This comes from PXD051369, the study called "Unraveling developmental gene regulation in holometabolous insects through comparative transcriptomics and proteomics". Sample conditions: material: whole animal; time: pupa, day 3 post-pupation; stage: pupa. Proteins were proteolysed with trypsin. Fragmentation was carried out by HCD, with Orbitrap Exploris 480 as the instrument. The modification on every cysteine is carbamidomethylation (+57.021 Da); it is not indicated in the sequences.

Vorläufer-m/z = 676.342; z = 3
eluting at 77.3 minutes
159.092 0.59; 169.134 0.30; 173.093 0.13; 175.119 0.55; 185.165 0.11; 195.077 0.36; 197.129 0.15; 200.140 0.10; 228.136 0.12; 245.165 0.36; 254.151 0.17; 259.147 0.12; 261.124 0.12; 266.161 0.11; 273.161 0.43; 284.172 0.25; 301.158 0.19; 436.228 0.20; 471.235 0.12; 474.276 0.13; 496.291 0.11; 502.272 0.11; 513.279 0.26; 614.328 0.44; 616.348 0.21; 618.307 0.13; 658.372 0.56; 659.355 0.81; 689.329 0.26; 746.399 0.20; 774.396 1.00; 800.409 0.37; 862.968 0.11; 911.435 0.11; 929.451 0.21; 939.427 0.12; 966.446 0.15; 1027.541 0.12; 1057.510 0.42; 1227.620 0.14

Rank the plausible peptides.
VAYHFGVPVGAEWTGTAHK - 0.99

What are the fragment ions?
159.09 = immonium W; 169.13 = VP-CO internal; 173.09 = TA internal; 197.13 = VP internal; 228.14 = VGA internal; 254.15 = GVP internal; 266.16 = y2-H2O; 284.17 = y2; 436.23 = b8^2+; 471.24 = b4; 513.28 = y5; 614.33 = y6; 618.31 = b5; 746.40 = a7; 774.40 = b7; 800.41 = y7; 911.44 = y8-H2O; 929.45 = y8; 1027.54 = b10; 1057.51 = y10; 1227.62 = b12

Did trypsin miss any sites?
There are none.

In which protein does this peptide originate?
Vitellogenin (VG, Q27309), residues 226 to 244 (other genes whose proteins hold it: 1).

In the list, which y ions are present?
y2, y5, y6, y7, y8 and y10.

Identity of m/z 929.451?
m/z 929.451 is assigned as y8, that is, the last 8 residues (EWTGTAHK), charge 1+.